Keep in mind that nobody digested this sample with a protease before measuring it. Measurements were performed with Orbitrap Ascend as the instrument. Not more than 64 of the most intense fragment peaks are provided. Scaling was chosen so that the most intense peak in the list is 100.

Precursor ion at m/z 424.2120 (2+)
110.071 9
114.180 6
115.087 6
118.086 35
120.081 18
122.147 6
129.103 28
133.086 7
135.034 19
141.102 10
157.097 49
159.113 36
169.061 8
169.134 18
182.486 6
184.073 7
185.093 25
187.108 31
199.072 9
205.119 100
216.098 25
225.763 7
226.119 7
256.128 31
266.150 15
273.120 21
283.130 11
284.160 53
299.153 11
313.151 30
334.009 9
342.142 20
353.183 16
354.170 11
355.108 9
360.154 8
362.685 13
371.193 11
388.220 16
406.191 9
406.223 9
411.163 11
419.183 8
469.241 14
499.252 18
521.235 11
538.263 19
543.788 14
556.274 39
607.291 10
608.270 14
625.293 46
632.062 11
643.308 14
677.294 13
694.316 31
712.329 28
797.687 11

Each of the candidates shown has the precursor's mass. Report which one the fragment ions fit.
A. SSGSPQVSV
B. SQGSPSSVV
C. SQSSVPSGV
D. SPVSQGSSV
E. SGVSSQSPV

The answer is D.

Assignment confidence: very likely, 95%
Peak assignments: y1 at 118.086, y2 at 205.119, b2 at 185.093, b3 at 284.160, b4 at 371.193, b5 at 499.252, b6 at 556.274, b7 at 643.308, y2-H2O at 187.108, b3-H2O at 266.150, b4-H2O at 353.183, b6-H2O at 538.263, b7-H2O at 625.293, b8-H2O at 712.329, a2 at 157.097, int(SQ) at 216.098, int(SQG) at 273.120, int(SQGS) at 360.154, int(PVSQG) at 469.241